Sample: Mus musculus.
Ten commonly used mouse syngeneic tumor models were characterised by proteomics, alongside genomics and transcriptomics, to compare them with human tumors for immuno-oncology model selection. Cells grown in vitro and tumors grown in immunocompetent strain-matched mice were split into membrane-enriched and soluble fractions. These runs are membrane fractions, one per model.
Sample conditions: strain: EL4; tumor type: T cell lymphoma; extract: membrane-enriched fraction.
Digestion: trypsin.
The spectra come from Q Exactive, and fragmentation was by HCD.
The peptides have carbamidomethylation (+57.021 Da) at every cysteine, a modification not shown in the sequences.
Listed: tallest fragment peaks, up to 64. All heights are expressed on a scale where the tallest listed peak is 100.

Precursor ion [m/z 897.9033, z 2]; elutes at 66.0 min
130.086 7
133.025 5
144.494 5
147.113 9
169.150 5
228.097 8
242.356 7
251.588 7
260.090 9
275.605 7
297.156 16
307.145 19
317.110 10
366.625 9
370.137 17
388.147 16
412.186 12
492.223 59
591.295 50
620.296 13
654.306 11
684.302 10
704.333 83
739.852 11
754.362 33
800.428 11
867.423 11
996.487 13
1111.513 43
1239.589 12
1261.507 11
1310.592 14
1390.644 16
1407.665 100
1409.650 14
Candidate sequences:
1. GSGDAPAQDELYVNACK [confident, 99%]
Elemental formula: C74H115N21O29S | Error: +1.7 ppm | Bond coverage: 11 of 16 | From protein: Allergin-1 (Milr1, Q3TB92) | Location: 189-205 | Taxon: Mus musculus | Observed mass: 1793.792 Da | Stretches of unproven order: G1-D4, E10-L11, N14-A15
Peak annotations:
130.086 7 y1-NH3
133.025 5 unassigned
144.494 5 unassigned
147.113 9 y1
169.150 5 unassigned
228.097 8 unassigned
242.356 7 unassigned
251.588 7 unassigned
260.090 9 int. SGD
275.605 7 unassigned
297.156 16 int. PAQ
307.145 19 y2
317.110 10 b4
366.625 9 unassigned
370.137 17 b5-H2O
388.147 16 b5
412.186 12 int. PAQD
492.223 59 y4
591.295 50 y5
620.296 13 y10++
654.306 11 unassigned
684.302 10 b8
704.333 83 y12++
739.852 11 y13++
754.362 33 y6
800.428 11 unassigned
867.423 11 unassigned
996.487 13 y8
1111.513 43 y9
1239.589 12 y10
1261.507 11 unassigned
1310.592 14 y11
1390.644 16 y12-NH3
1407.665 100 y12
1409.650 14 unassigned